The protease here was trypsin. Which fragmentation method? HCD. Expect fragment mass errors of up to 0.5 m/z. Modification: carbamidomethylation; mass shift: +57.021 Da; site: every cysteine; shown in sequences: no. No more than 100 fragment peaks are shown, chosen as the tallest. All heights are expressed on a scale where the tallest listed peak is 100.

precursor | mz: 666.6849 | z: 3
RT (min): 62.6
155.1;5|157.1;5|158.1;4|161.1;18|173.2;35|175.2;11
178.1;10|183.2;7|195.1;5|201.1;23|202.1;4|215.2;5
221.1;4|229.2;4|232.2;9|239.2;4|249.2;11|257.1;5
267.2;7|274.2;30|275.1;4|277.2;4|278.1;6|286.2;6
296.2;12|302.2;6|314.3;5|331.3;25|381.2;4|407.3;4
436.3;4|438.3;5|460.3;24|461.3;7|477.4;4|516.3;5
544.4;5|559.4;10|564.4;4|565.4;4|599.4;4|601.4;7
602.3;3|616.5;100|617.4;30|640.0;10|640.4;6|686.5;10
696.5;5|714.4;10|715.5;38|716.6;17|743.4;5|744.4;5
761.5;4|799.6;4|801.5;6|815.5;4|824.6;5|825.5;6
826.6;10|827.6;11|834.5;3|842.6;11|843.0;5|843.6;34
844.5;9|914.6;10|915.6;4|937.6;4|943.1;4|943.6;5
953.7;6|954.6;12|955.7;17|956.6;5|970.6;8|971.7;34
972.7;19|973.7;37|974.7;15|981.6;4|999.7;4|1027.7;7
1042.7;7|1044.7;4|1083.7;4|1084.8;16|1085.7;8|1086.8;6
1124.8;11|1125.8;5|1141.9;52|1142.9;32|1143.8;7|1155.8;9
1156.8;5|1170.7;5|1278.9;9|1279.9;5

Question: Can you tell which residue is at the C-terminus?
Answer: It is arginine (R).

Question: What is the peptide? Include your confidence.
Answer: LSIYNEHGIQQVGVEVGR
Probability correct: 99%
Could also be: none

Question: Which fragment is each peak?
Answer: 173.2 -> a2, 175.2 -> y1, 201.1 -> b2, 215.2 -> y2-NH3, 232.2 -> y2, 296.2 -> b3-H2O or b5++, 331.3 -> y3, 460.3 -> y4, 461.3 -> y4 13C, 477.4 -> b4, 559.4 -> y5, 599.4 -> y6-NH3, 616.5 -> y6, 617.4 -> y6 13C, 640.0 -> y12++, 715.5 -> y7, 716.6 -> y7 13C, 826.6 -> y8-NH3, 843.0 -> y15++, 843.6 -> y8, 844.5 -> y8 13C, 914.6 -> b8, 915.6 -> b8 13C, 943.1 -> y17++, 954.6 -> y9-NH3, 971.7 -> y9, 972.7 -> y9 13C, 1027.7 -> b9, 1084.8 -> y10, 1085.7 -> y10 13C, 1141.9 -> y11, 1142.9 -> y11 13C, 1155.8 -> b10, 1156.8 -> b10 13C, 1278.9 -> y12, 1279.9 -> y12 13C